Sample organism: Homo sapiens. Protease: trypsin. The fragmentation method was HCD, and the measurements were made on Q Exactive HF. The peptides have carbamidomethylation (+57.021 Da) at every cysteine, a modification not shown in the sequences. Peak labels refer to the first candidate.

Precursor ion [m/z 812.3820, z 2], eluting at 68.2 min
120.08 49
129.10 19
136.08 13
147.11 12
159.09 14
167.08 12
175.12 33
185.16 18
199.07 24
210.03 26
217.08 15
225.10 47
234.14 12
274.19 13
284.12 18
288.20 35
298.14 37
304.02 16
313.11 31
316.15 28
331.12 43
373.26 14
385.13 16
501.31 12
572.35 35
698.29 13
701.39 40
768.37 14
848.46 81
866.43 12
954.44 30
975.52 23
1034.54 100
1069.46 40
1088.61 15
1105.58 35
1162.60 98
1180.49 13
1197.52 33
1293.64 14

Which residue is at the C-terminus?
That is arginine (R).

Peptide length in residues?
Number of residues: 14.

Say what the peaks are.
175.12 -> y1, 274.19 -> y2, 373.26 -> y3, 501.31 -> y4, 572.35 -> y5, 701.39 -> y6, 848.46 -> y7, 1034.54 -> y8, 1105.58 -> y9, 1162.60 -> y10, 1293.64 -> y11, 217.08 -> b2, 331.12 -> b3, 199.07 -> b2-H2O, 313.11 -> b3-H2O, 120.08 -> immonium F, 159.09 -> immonium W

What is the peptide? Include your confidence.
DTNMGAWFEAQVVR (very high)

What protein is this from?
E3 ubiquitin-protein ligase UHRF1 (UHRF1, Q96T88), residues 145 to 158.

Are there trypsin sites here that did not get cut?
No missed cleavages.

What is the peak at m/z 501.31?
Identity of m/z 501.31: y4 - the last 4 residues (QVVR), charge 1+.